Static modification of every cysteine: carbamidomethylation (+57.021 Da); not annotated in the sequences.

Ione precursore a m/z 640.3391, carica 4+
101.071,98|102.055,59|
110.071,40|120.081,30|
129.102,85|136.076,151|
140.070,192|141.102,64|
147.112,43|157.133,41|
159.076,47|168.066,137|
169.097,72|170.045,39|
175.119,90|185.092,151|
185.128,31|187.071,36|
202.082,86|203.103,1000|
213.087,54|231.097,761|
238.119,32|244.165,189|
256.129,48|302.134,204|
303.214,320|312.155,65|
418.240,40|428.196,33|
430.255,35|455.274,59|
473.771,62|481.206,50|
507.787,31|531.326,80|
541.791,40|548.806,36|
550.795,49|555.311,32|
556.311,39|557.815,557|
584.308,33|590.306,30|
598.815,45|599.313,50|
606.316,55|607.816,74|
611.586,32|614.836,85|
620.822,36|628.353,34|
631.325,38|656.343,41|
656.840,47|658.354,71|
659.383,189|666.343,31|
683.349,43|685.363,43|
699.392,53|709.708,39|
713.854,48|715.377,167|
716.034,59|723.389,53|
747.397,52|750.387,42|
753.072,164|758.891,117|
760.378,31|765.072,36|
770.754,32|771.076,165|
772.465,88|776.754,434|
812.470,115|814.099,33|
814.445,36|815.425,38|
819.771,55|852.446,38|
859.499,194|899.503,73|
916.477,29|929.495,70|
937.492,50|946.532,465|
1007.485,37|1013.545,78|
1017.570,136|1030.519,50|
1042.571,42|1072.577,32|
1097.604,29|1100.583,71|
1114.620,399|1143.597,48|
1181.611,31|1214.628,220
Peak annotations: y1+ = 175.119 | y2+ = 303.214 | y3+ = 418.240 | y4+ = 531.326 | y5+ = 659.383 | y6+ = 772.465 | y7+ = 859.499 | y7++ = 430.255 | y8+ = 946.532 | y8++ = 473.771 | y9+ = 1017.570 | y10+ = 1114.620 | y10++ = 557.815 | y11++ = 614.836 | y12++ = 658.354 | y13++ = 715.377 | y14++ = 758.891 | y15++ = 815.425 | y17++ = 937.492 | y20+++ = 753.072 | y21+++ = 776.754 | y22+++ = 819.771 | b2+ = 231.097 | b3+ = 302.134 | b6+ = 685.363 | b9+ = 1042.571 | y10-NH3+ = 1097.604 | y10-H2O++ = 548.806 | y11-NH3++ = 606.316 | b2-H2O+ = 213.087 | b12-H2O++ = 656.840 | b13-H2O++ = 713.854 | a2+ = 203.103 | int. PA-CO = 141.102 | int. AL-CO = 157.133 | int. AS = 159.076 | int. PA = 169.097 | int. AL = 185.128 | int. SN = 202.082 | int. PAS-H2O = 238.119 | int. PAS = 256.129 | int. ALNR = 455.274 | imm Q = 101.071 | imm E = 102.055 | imm F = 120.081
Peptide matches:
#1 TEALNRPFLSNSNPASSLQLDKR - 0.99
PTMs: none; Share of listed intensity explained: 67%; Cleavages seen: 19 of 22; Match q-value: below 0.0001; Neutral mass: 2557.327 Da

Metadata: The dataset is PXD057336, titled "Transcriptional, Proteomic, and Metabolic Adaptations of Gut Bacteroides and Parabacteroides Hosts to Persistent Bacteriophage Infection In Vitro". Protease used: trypsin. Fragmentation was carried out by HCD, with Orbitrap Exploris 480 as the instrument.